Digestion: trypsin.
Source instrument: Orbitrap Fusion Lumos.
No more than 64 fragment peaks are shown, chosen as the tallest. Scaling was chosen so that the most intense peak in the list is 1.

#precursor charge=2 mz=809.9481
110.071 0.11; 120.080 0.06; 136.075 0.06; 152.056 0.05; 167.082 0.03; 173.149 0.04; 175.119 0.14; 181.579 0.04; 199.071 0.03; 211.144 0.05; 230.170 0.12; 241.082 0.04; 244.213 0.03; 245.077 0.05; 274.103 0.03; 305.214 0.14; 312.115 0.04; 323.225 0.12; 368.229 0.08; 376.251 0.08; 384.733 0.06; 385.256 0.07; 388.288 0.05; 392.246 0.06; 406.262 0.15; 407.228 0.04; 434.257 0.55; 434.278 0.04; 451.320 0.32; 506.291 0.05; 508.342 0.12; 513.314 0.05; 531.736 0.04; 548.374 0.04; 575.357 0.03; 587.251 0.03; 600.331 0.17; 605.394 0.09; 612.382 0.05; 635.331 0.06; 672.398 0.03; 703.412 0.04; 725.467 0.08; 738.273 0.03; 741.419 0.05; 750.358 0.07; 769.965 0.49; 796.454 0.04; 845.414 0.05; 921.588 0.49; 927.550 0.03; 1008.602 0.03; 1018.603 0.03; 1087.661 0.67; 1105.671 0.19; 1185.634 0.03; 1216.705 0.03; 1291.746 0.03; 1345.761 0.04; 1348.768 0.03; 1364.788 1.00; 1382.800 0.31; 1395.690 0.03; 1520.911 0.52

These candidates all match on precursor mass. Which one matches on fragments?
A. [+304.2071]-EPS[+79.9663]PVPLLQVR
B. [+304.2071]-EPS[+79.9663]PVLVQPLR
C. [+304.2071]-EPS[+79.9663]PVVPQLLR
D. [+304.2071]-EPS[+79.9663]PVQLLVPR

Option B. Ion types: b and y; matched: 5 for A, 8 for B, 5 for C and 5 for D.

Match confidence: almost certain
What each peak is: 1087.661 y10-H3PO4+, 434.257 b1+, 921.588 y8+, 600.331 b3-H3PO4+, 406.262 a1+, 305.214 tag ion, 175.119 y1+, 368.229 y3-NH3+, 725.467 y6+, 385.256 y3+, 513.314 y4+, 612.382 y5+, 796.454 b5-H3PO4+, 1185.634 y10+, 1008.602 b7-H3PO4+